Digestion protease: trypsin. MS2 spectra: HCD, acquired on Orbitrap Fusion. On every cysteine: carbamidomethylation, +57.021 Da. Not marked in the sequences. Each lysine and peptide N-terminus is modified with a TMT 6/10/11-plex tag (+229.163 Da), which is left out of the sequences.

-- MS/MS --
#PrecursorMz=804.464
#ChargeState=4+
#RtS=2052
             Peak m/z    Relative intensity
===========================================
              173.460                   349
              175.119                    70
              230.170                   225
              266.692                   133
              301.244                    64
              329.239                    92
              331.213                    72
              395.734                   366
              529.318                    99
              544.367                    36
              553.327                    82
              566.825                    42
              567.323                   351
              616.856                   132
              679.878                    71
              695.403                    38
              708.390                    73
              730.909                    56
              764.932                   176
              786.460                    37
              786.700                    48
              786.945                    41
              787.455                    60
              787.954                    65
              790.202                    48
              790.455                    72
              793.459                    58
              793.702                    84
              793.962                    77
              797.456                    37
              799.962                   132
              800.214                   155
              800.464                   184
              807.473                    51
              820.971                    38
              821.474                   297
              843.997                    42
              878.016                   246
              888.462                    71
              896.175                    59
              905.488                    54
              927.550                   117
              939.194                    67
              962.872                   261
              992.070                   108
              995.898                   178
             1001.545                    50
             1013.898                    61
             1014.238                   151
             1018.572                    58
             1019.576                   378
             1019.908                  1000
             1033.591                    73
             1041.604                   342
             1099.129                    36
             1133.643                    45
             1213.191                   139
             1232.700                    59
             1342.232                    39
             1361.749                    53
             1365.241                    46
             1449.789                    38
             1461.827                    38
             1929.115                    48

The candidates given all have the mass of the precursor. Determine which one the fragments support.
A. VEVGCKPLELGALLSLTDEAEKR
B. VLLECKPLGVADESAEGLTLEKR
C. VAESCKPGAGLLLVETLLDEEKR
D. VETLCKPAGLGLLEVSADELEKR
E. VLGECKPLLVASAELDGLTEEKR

C
How many b and y ions match? 10 for A, 8 for B, 32 for C, 10 for D and 10 for E.

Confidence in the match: 0.99
Fragment ions:
ion	m/z
y1	175.119
y2++	266.692
y3++	331.213
y4	790.455
y4++	395.734
y5	905.488
y6	1018.572
y8	1232.700
y8++	616.856
y9	1361.749
y10++	730.909
y11++	787.455
y12++	843.997
y17++	1041.604
y20+++	896.175
y21+++	939.194
y22+++	962.872
b1	329.239
b3	529.318
b6	1133.643
b6++	567.323
b9++	679.878
b10++	708.390
b11++	764.932
b12++	821.474
b13++	878.016
b14++	927.550
b15++	992.070
b17++	1099.129
b19++	1213.191
b21++	1342.232
b22+++	1014.238
y5-NH3	888.462
y6-NH3	1001.545
b16-H2O++	1033.591
a1	301.244
precursor-H2O++++	799.962
precursor-NH3++++	800.214
tag ion	230.170
y11++ M+1	787.954
precursor-NH3++++ M+1	800.464